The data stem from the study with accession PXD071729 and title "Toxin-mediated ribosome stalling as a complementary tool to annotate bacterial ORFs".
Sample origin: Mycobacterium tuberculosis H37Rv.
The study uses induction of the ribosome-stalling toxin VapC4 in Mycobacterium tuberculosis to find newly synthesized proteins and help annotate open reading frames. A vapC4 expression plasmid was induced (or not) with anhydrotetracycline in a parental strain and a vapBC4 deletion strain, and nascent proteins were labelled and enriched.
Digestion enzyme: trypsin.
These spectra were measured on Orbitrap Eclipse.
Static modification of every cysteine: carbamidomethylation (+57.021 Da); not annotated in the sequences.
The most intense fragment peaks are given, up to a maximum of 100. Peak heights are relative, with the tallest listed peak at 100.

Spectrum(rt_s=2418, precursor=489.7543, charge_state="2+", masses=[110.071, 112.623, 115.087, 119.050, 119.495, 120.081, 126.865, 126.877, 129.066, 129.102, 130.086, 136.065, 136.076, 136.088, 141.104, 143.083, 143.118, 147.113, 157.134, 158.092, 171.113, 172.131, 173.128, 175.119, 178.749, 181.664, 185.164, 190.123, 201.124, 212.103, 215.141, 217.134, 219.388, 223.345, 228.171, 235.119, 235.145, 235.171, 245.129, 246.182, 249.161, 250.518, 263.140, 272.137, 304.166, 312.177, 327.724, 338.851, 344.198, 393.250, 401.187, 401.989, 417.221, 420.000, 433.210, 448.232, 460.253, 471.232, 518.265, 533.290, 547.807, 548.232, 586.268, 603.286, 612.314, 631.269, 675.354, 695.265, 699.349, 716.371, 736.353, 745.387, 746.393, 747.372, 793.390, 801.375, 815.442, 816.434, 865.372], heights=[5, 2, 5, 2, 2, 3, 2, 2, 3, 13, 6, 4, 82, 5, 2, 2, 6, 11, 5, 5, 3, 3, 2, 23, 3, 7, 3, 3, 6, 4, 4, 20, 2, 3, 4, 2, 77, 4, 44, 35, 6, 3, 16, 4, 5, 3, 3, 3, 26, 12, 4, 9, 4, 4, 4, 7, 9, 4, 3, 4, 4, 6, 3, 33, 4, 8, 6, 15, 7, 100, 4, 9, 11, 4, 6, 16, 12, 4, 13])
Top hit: YVLDAQNR (confidence 98%)
Calculated monoisotopic mass: 977.4930 Da; Matched intensity: 50%; Bond coverage: 5 of 7; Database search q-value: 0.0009; Measured neutral mass: 977.494 Da
Peak annotations: 175.119 (y1), 417.221 (y3), 603.286 (y5), 716.371 (y6), 815.442 (y7), 263.140 (b2), 158.092 (y1-NH3), 272.137 (y2-NH3), 471.232 (y4-NH3), 699.349 (y6-NH3), 245.129 (b2-H2O), 235.145 (a2), 136.076 (imm. Y)